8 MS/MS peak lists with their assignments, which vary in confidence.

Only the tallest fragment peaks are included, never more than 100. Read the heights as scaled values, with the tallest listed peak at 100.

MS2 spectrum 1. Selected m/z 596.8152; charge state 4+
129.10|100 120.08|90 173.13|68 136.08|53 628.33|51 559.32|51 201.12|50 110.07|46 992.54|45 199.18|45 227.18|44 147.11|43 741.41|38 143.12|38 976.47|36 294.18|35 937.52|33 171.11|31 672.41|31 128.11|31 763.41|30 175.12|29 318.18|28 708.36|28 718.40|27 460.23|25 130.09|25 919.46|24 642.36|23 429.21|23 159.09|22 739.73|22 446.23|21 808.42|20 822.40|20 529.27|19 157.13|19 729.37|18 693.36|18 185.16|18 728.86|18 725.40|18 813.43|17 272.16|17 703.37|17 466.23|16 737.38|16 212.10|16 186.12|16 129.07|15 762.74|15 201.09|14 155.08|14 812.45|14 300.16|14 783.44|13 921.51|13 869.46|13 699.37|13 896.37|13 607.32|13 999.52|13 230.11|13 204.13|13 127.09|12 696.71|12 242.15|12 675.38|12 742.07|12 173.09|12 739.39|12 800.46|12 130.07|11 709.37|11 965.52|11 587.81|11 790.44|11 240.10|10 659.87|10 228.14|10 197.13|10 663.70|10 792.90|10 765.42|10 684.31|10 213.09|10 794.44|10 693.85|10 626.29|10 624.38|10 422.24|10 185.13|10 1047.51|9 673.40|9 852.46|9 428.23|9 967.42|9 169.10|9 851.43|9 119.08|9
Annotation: 129.10 is y1-H2O, 559.32 is y5, 147.11 is y1, 672.41 is y6, 318.18 is y3, 130.09 is y1-NH3, 642.36 is b5, 429.21 is y4-NH3, 159.09 is W immonium, 446.23 is y4, 529.27 is b4, 693.36 is y12 2+, 728.86 is b12 2+, 813.43 is b7, 212.10 is b2-H2O, 186.12 is y2-H2O, 783.44 is y7-NH3, 699.37 is b6, 999.52 is b8, 230.11 is b2, 204.13 is y2, 800.46 is y7, 792.90 is b13 2+, 213.09 is b2-NH3, 428.23 is y4-H2O
Top candidate: TQK[Carbamidomethyl]NLGNWKEEAQQLLQNGK (likely)
Neutral mass: 2383.232 Da

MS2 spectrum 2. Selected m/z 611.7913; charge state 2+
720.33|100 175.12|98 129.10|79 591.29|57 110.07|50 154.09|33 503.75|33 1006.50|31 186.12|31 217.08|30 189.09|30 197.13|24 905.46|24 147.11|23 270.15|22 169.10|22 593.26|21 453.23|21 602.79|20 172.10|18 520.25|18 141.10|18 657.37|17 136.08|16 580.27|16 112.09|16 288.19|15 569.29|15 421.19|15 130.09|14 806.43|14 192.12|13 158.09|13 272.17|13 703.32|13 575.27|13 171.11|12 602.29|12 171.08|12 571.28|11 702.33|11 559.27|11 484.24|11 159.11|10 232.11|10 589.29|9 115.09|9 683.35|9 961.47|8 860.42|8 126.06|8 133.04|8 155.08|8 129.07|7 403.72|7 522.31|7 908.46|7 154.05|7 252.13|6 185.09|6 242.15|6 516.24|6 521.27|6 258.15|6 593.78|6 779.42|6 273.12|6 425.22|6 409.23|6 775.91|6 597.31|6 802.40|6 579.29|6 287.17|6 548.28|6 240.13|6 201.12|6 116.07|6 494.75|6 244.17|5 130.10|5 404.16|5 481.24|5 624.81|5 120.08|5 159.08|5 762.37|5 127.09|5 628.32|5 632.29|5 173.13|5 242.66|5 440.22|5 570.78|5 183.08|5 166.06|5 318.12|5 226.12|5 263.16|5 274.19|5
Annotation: 720.33 is y6, 175.12 is y1, 591.29 is y5, 503.75 is y8 2+, 1006.50 is y8, 217.08 is b2, 189.09 is a2, 905.46 is y7, 453.23 is y7 2+, 602.79 is parent-H2O 2+, 520.25 is y4, 112.09 is R-NH3 immonium, 421.19 is y3, 158.09 is y1-NH3, 703.32 is b6, 702.33 is y6-H2O, 559.27 is y9-H2O 2+, 273.12 is y2-NH3, 802.40 is b7, 494.75 is y8-H2O 2+, 404.16 is y3-NH3, 632.29 is b5
Top candidate: SETK[Carbamidomethyl]EAVMDR (likely)
Neutral mass: 1221.568 Da

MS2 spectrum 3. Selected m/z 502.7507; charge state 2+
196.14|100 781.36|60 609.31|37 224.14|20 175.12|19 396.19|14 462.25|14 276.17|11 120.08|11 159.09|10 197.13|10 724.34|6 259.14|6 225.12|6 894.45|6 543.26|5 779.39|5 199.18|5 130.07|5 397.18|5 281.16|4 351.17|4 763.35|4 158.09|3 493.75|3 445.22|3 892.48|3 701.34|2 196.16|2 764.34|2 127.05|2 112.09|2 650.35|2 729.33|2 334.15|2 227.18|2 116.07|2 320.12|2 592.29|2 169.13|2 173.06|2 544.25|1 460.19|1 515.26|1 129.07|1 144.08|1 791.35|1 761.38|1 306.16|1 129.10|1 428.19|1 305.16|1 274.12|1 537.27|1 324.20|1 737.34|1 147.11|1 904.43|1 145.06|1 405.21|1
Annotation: no assignments
Top candidate: no peptide assigned
Neutral mass: 1003.487 Da

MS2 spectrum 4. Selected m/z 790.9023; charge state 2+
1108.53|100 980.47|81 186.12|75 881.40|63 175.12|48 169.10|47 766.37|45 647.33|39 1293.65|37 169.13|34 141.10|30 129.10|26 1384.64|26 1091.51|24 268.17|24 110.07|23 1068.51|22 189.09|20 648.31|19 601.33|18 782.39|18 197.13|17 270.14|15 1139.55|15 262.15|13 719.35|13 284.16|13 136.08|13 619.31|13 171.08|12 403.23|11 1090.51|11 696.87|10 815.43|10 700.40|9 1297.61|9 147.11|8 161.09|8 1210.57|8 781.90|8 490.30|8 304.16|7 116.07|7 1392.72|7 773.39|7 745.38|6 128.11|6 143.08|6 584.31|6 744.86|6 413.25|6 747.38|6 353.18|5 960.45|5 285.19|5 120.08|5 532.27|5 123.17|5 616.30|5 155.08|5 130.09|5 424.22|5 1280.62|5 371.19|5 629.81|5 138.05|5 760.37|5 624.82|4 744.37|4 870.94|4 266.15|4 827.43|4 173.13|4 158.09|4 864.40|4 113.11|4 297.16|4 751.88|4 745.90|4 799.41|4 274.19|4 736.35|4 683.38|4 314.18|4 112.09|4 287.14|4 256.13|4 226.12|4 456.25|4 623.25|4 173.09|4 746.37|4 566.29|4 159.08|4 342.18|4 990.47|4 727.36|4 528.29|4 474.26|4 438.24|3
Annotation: 1108.53 is y9, 980.47 is y8, 881.40 is y7, 175.12 is y1, 766.37 is y6, 647.33 is y10 2+, 1293.65 is y10, 1091.51 is y9-NH3, 189.09 is b2, 601.33 is b5, 782.39 is parent-NH3 2+, 270.14 is b3-H2O, 619.31 is y5, 171.08 is b2-H2O, 403.23 is y3, 1090.51 is y9-H2O, 696.87 is y11 2+, 815.43 is b7, 700.40 is b6, 161.09 is a2, 781.90 is parent-H2O 2+, 304.16 is y2, 1392.72 is y11, 584.31 is b5-NH3, 413.25 is VK[Carbamidomethyl]Q internal, 747.38 is y12 2+, 285.19 is VK[Carbamidomethyl] internal, 120.08 is F immonium, 532.27 is y4, 158.09 is y1-NH3, 683.38 is b6-NH3, 314.18 is K[Carbamidomethyl]Q internal, 112.09 is R-NH3 immonium, 287.14 is y2-NH3, 456.25 is b4-NH3
Top candidate: STVK[Carbamidomethyl]QVDFSEVER (very likely)
PTMs: carbamidomethylation on K4
Calculated mass: 1579.7842 Da
Intensity explained: 51%
Bonds covered: 12 of 12
Neutral mass: 1579.790 Da
Residues whose order the peaks leave open: none

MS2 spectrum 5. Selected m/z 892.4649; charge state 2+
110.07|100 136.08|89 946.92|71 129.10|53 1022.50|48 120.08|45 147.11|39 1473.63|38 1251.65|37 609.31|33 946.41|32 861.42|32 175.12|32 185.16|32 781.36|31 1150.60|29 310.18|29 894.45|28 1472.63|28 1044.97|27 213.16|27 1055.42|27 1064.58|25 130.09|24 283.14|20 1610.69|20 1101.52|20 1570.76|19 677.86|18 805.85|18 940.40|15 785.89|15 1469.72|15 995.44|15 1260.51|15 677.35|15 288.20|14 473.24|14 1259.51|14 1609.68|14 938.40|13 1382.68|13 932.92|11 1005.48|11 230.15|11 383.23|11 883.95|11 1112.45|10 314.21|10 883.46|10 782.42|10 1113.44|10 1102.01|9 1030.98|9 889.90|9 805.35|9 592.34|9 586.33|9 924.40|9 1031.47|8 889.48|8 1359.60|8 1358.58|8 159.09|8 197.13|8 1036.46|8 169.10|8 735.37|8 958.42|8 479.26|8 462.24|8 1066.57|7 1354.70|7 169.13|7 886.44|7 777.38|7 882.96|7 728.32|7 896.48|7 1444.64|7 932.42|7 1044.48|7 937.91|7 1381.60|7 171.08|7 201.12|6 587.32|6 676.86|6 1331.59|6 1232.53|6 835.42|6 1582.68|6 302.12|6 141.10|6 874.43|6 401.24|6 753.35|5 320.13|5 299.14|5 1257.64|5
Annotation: 1022.50 is y8, 120.08 is F immonium, 1251.65 is y10, 609.31 is y4, 175.12 is y1, 185.16 is a2, 781.36 is y6, 1150.60 is y9, 894.45 is y7, 213.16 is b2, 1570.76 is y13, 785.89 is y13 2+, 1469.72 is y12, 1382.68 is y11, 1005.48 is y8-NH3, 383.23 is b4-H2O, 314.21 is b3, 883.46 is parent-NH3 2+, 889.48 is b8, 159.09 is W immonium, 735.37 is y12 2+, 462.24 is y3, 777.38 is y13-NH3 2+, 882.96 is parent-H2O 2+, 835.42 is y14 2+, 302.12 is TSM-H2O internal, 401.24 is b4, 320.13 is TSM internal
Top candidate: LVTSMTKQLGDFWTR selected as M+1 (near certain)
PTMs: none
Calculated mass: 1781.9134 Da
Intensity explained: 30%
Bonds covered: 12 of 14
Neutral mass: 1782.915 Da (M+1 peak)
Residues whose order the peaks leave open: G10-D11, W13-T14

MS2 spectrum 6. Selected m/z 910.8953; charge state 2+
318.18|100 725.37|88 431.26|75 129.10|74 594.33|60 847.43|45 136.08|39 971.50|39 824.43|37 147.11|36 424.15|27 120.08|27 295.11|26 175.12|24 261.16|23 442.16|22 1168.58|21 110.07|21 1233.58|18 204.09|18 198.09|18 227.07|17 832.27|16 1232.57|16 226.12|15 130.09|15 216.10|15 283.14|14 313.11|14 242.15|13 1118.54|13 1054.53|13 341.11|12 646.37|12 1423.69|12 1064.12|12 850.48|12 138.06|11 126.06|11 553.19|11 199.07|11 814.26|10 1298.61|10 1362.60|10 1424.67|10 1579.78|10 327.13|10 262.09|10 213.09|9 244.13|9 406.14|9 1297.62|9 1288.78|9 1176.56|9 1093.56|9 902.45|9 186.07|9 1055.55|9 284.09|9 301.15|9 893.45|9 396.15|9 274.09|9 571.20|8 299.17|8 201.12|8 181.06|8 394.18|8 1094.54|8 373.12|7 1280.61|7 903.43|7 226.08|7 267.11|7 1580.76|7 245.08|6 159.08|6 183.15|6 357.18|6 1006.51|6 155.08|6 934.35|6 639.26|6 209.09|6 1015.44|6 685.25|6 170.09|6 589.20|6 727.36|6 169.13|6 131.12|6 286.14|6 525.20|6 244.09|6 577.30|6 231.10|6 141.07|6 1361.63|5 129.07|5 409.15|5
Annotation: 318.18 is y3, 725.37 is y6, 431.26 is y4, 129.10 is y1-H2O, 594.33 is y5, 136.08 is Y immonium, 971.50 is y8, 824.43 is y7, 147.11 is y1, 120.08 is F immonium, 261.16 is y2, 442.16 is b5-H2O, 1168.58 is y10-CH4SO, 1233.58 is y10 isotope, 198.09 is GGT-H2O internal, 227.07 is b2-H2O, 832.27 is b8-H2O, 1232.57 is y10, 130.09 is y1-NH3, 216.10 is GGT internal, 1118.54 is y9, 341.11 is b4-H2O, 262.09 is NM[Oxidation] internal, 213.09 is TE-H2O internal, 244.13 is y2-NH3, 1297.62 is y11-CH4SO, 284.09 is b3-H2O, 301.15 is y3-NH3, 571.20 is b6-H2O, 394.18 is M[Oxidation]FV internal, 226.08 is EN-H2O internal, 245.08 is b2, 159.08 is GT internal, 685.25 is b7-H2O, 589.20 is b6, 244.09 is EN internal, 577.30 is y5-NH3, 231.10 is TE internal, 141.07 is GT-H2O internal, 1361.63 is y11, 409.15 is NM[Oxidation]F internal
Top candidate: EN[Deamidated]GGTENM[Oxidation]FVMYLGNK (near certain)
PTMs: deamidation on N2 and oxidation on M8
Calculated mass: 1819.7757 Da
Intensity explained: 59%
Bonds covered: 12 of 15
Neutral mass: 1819.776 Da
Residues whose order the peaks leave open: E1-N2, G3-T5

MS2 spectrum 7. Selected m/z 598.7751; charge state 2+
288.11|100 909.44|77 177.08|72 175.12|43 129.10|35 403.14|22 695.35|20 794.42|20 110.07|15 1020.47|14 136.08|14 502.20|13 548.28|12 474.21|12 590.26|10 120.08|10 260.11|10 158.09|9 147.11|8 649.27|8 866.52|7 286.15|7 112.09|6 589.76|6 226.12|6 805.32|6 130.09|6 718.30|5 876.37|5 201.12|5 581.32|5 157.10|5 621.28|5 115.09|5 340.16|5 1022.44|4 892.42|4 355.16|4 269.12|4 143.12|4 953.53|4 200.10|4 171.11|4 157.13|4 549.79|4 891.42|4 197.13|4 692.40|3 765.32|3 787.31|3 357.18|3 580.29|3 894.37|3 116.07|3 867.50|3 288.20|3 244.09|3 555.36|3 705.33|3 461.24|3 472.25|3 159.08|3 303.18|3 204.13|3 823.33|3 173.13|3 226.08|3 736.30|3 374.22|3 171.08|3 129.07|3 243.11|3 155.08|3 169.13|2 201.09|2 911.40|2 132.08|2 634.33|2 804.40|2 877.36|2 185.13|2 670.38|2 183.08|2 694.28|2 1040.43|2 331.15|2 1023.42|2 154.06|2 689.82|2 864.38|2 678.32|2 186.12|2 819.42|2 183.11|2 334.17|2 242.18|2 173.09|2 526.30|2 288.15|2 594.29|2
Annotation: no assignments
Top candidate: no peptide assigned
Neutral mass: 1195.536 Da

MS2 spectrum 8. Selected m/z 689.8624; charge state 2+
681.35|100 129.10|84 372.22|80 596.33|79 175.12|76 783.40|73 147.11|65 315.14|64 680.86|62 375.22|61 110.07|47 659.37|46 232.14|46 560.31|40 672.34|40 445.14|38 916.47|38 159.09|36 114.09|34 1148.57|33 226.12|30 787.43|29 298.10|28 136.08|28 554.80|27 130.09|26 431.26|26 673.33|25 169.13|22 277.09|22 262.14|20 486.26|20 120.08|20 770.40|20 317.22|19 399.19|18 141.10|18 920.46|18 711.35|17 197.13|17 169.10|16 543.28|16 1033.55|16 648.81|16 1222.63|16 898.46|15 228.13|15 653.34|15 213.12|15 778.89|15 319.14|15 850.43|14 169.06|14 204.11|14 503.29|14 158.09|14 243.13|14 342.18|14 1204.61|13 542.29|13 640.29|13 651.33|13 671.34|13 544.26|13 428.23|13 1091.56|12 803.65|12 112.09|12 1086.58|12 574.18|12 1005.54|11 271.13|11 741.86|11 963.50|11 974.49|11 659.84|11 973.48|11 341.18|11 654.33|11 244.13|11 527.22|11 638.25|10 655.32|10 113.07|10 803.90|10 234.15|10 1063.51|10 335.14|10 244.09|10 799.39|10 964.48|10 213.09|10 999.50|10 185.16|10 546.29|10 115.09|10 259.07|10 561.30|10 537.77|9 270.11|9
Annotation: 681.35 is parent-NH3 2+, 596.33 is y5, 175.12 is y1, 783.40 is b6, 680.86 is parent-H2O 2+, 110.07 is H immonium, 232.14 is y2, 114.09 is a1, 554.80 is y9 2+, 399.19 is b3, 920.46 is b7, 711.35 is y6, 1033.55 is b8, 850.43 is y7-NH3, 158.09 is y1-NH3, 243.13 is a2, 1204.61 is b10, 1091.56 is y9-NH3, 112.09 is R-NH3 immonium, 1005.54 is a8, 271.13 is b2, 546.29 is y9-NH3 2+
Top candidate: [Acetyl]-VEQIRDHINGR (very likely)
PTMs: acetylation on the N-terminus
Calculated mass: 1377.7113 Da
Intensity explained: 31%
Bonds covered: 8 of 10
Neutral mass: 1377.710 Da
Residues whose order the peaks leave open: V1-E2, I4-R5

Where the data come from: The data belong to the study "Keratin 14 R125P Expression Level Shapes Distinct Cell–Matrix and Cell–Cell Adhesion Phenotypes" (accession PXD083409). This one is from Homo sapiens. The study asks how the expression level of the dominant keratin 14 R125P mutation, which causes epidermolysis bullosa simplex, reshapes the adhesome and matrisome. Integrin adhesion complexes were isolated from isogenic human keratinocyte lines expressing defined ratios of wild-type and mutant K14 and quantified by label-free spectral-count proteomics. Cells grown 72 h, crosslinked with DTBP, lysed in RIPA, cell bodies washed off, adhesion complexes scraped, acetone-precipitated, in-gel trypsin digested; nanoLC-MS/MS (UltiMate 3000, Q Exactive HF, 60 min gradient), Mascot/Scaffold spectral counting. Sample conditions: material: integrin adhesion complexes from keratinocytes; time: 72 h culture; extract: DTBP-crosslinked integrin adhesion complex isolation, in-gel trypsin digestion. Enzyme used for proteolysis: trypsin. Instrument of acquisition: Q Exactive HF.